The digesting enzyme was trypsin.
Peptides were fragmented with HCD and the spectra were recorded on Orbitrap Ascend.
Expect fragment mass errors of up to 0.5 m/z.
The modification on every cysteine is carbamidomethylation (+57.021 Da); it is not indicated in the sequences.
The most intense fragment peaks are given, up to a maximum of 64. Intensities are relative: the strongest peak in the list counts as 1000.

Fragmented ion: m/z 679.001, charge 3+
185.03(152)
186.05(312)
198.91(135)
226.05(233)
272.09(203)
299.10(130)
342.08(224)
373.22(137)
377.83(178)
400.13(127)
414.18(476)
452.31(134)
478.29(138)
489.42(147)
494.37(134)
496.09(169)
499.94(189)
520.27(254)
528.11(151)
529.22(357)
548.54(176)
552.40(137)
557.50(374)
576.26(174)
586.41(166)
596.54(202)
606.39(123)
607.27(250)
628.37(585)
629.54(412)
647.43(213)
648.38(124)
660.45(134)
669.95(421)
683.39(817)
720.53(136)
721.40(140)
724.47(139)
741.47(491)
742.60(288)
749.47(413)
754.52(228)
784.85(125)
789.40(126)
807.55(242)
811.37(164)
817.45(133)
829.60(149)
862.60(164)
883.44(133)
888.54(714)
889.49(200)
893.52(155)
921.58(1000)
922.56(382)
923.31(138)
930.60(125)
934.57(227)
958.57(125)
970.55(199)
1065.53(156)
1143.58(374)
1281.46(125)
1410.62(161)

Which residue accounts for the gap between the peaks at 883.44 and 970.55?
A residue mass of 87.03, that of serine (S), matches the observed gap of 87.11.

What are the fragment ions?
185.03  y1
400.13  y3
586.41  y4
683.39  y5
754.52  y6
377.83  y6²⁺
883.44  y7
970.55  y8
1410.62  y12
934.57  b9
1065.53  b10
607.27  b6-H2O or y16³⁺

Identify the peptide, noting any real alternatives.
  SEASLHPVLMSEAPWNTR[Label:13C(6)15N(4)] (almost certain)